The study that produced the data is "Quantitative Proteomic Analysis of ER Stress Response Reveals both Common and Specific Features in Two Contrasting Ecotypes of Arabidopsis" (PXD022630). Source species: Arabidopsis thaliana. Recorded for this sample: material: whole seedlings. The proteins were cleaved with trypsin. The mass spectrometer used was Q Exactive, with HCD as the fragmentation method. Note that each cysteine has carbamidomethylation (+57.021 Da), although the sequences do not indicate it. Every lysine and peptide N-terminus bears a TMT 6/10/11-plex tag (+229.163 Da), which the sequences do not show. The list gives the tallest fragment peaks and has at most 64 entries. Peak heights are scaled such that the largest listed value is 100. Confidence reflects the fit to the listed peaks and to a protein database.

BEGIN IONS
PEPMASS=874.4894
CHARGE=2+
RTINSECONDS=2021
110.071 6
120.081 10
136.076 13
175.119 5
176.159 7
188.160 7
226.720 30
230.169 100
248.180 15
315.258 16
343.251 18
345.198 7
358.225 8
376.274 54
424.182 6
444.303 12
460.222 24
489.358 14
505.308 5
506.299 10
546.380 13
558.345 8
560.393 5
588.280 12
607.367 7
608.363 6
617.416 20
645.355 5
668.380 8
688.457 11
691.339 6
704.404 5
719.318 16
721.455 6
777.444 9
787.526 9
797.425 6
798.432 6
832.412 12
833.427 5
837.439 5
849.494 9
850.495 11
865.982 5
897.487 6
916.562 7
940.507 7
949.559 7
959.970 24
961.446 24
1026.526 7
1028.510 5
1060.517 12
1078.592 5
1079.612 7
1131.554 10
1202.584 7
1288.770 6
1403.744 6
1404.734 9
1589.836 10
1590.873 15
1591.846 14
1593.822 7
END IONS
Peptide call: DDQMIEVAAGLK
Reliability: fairly confident, 90%
Mods: only the fixed ones
Molecular formula: C70[13C]8H132N16[15N]2O24S
Theoretical neutral mass: 1746.9592 Da
Bonds covered: 11 of 11
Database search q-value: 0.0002
Precursor neutral mass: 1746.964 Da
Assigned peaks: y1 (376.274), y2 (489.358), y3 (546.380), y4 (617.416), y5 (688.457), y6 (787.526), y7 (916.562), b1 (345.198), b2 (460.222), b3 (588.280), b4 (719.318), b5 (832.412), b6 (961.446), b7 (1060.517), b8 (1131.554), b9 (1202.584), precursor-17^2+ (865.982), tag ion (230.169), b5 M+1 (833.427)
Likely also present: ITYLEVEYEK, 2+, precursor 873.00. Ions: b2 (444.303), b3 (607.367), y3 (668.380), y4 (797.425), b5 (849.494)